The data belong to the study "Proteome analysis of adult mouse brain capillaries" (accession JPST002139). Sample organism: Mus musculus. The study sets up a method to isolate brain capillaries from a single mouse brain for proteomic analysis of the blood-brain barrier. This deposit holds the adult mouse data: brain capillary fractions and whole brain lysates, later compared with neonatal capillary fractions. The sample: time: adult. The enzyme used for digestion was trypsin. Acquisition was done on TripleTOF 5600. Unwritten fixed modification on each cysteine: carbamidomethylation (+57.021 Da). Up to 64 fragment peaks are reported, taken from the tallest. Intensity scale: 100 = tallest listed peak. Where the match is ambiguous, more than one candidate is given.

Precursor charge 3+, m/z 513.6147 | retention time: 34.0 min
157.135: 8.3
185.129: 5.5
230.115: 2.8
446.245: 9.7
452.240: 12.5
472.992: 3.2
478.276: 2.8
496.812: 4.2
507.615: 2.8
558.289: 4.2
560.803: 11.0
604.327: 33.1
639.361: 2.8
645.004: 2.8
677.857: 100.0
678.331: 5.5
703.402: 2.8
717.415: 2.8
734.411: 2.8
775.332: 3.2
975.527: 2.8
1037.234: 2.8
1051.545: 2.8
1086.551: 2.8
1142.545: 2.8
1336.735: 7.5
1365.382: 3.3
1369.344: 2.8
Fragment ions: 446.245 is y8(2+); 560.803 is y10(2+); 604.327 is y11(2+); 677.857 is y12(2+); 452.240 is y12(3+); 734.411 is y13(2+); 185.129 is b2; 975.527 is y9-NH3; 157.135 is a2; 507.615 is precursor-H2O(3+); 230.115 is QT internal
Top candidate: ALFSQTSSSVSLRR
Est. probability: 90%
Runners-up: n/a
PTMs: none
Molecular formula: C65H111N21O22
Theoretical neutral mass: 1537.8213 Da
Precursor neutral mass: 1537.822 Da